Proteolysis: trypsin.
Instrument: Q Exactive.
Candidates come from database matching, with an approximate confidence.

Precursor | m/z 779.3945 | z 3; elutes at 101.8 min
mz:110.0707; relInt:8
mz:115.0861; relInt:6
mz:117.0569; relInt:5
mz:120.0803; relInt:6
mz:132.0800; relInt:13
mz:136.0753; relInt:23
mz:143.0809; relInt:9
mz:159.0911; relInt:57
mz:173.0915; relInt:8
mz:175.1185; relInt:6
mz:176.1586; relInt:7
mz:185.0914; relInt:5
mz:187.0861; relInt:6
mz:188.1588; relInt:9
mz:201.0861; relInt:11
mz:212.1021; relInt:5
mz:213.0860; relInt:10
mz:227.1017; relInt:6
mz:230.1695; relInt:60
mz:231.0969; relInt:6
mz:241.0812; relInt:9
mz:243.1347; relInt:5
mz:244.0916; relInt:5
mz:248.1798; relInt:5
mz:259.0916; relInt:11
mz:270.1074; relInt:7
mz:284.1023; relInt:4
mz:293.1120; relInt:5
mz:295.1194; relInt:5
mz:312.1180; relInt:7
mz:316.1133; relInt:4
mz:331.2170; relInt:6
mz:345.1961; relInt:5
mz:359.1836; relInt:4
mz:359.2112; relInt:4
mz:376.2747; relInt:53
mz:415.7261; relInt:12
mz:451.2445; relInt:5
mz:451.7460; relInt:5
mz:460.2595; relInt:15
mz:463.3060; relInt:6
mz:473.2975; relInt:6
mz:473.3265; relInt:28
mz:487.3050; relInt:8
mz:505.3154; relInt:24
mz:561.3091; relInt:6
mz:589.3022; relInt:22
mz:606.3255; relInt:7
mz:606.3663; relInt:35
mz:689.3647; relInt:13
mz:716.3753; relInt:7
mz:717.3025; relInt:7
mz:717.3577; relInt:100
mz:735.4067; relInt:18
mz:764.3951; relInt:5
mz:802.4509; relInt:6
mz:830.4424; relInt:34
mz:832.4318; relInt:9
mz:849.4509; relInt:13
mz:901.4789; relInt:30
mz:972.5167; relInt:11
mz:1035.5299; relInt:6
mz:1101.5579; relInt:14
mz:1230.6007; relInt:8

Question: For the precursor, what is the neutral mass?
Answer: 2335.162 Da = 3 × (m/z − 1.00728).

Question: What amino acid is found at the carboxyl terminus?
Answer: Lysine (K).

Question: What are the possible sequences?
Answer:
1. (+229.16)-TEEQIAAEEAWNETEK(+229.16) - secure, 99%

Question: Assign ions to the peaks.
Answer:
115.0861 int(AA-CO)
143.0809 int(AA)
159.0911 W immonium
173.0915 int(AE-CO)
201.0861 int(AE)
213.0860 int(ET-H2O)
230.1695 cleaved tag
231.0969 int(ET)
241.0812 int(EE-H2O)
244.0916 int(NE)
259.0916 int(EE)
331.2170 b1
376.2747 y1
460.2595 b2
487.3050 y2-H2O
505.3154 y2
561.3091 a3
589.3022 b3
606.3663 y3
689.3647 a4
717.3577 b4
735.4067 y4
802.4509 a5
830.4424 b5
849.4509 y5
901.4789 b6
972.5167 b7
1035.5299 y6
1101.5579 b8
1230.6007 b9

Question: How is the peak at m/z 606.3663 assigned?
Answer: m/z 606.3663 = y3; the last 3 residues (TEK), charge 1+.

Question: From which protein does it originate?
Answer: Unconventional myosin-XVIIIa (MYO18A, Q92614), residues 336 to 351.

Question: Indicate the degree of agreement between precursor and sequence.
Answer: Calculated m/z: 779.3935; error: +1.3 ppm.